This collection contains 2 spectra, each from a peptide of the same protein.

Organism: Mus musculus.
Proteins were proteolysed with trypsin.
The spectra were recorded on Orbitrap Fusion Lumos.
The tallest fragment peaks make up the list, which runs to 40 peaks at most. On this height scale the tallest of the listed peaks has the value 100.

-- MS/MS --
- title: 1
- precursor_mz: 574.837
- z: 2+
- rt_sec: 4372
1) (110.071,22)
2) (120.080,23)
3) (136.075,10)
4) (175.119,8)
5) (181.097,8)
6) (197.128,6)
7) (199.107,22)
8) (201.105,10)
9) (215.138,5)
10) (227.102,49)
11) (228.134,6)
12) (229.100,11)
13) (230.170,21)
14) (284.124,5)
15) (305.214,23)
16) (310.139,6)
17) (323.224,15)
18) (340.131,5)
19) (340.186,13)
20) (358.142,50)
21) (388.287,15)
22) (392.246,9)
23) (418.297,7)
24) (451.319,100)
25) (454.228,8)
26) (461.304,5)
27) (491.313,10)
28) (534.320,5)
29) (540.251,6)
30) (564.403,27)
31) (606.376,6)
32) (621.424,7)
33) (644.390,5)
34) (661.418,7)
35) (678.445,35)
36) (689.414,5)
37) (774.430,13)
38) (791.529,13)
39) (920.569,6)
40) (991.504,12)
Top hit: MPEINIK[TMTpro] (prob. 98%)
Ions assigned: 451.319 is y1 | 358.142 is b3 | 227.102 is int(PE) | 678.445 is y3 | 564.403 is y2 | 305.214 is intact tag | 199.107 is int(PE-28) | 340.186 is int(PEI) | 791.529 is y4 | 229.100 is b2 | 201.105 is a2 | 454.228 is int(PEIN) | 661.418 is y3-17 | 228.134 is int(IN) | 920.569 is y5 | 340.131 is b3-18

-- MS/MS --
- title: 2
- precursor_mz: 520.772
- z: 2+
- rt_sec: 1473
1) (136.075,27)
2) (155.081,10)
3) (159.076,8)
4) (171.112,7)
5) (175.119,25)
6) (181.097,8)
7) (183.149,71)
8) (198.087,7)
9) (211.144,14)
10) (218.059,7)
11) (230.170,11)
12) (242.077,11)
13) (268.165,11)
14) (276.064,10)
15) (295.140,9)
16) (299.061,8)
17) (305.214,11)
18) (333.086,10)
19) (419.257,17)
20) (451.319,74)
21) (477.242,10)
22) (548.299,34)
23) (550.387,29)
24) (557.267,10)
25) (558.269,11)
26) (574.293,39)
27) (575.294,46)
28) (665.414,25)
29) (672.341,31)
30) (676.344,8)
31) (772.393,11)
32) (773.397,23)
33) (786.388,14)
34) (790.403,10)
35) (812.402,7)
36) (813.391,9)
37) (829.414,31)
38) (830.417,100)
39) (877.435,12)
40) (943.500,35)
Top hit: ASGC[Carbamidomethyl]DVK[TMTpro] (prob. 95%)
Ions assigned: 451.319 is y1 | 550.387 is y2 | 665.414 is y3 | 305.214 is intact tag | 159.076 is b2 | 198.087 is b3-18

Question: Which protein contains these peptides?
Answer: AHNAK nucleoprotein (Ahnak, E9Q616).